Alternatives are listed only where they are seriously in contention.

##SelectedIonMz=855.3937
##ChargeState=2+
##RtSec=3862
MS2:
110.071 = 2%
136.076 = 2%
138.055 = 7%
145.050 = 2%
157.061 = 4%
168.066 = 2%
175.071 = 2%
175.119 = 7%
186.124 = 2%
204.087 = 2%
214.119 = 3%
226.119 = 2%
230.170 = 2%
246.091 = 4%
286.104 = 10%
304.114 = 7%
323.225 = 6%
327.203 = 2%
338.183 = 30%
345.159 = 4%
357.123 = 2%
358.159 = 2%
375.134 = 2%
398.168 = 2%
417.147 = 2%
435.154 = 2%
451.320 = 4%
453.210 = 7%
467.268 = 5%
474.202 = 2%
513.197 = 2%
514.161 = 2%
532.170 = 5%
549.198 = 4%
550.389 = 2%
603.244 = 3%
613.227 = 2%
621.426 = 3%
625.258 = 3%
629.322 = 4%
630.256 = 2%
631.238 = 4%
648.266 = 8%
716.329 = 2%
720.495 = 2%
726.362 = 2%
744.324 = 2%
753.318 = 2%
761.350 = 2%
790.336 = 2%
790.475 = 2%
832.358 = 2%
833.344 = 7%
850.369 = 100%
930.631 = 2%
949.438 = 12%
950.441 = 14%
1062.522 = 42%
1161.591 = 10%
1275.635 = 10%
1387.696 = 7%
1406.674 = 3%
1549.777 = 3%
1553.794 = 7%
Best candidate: SSEMNVLVPQGDDYR, probability 99%
Formula: C71H112N20O27S
Calculated monoisotopic mass: 1708.7726 Da
Error: +0.1 ppm
Matched intensity: 81%
Order not fixed by the main ion series: G11-D12
Marked peaks:
136.076: imm. Y
157.061: b2-H2O
175.071: b2
175.119: y1
186.124: int. NV-CO
214.119: int. NV
226.119: int. PQ
246.091: int. MN
286.104: b3-H2O
304.114: b3
327.203: int. NVL
338.183: y2
345.159: int. MNV
357.123: int. EMN-H2O
375.134: int. EMN
398.168: int. PQGD
417.147: b4-H2O
435.154: b4
453.210: y3
474.202: int. EMNV
513.197: int. PQGDD
532.170: b5-NH3
549.198: b5
625.258: y5
630.256: b6-H2O
631.238: b6-NH3
648.266: b6
744.324: b7-NH3
753.318: y6
761.350: b7
832.358: y7-H2O
833.344: y7-NH3
850.369: y7
949.438: y8
950.441: y8 13C
1062.522: y9
1161.591: y10
1275.635: y11
1406.674: y12

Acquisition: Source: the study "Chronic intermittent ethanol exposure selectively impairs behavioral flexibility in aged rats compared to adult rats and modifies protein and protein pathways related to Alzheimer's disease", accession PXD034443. Origin (species): Rattus norvegicus. Recorded for this sample: material: hippocampus; time: young adult (8 weeks old at start); tmt mix: ethanol gavage and water gavage rats; fraction: 2. Proteins were cut into peptides with trypsin. Recorded on Q Exactive HF.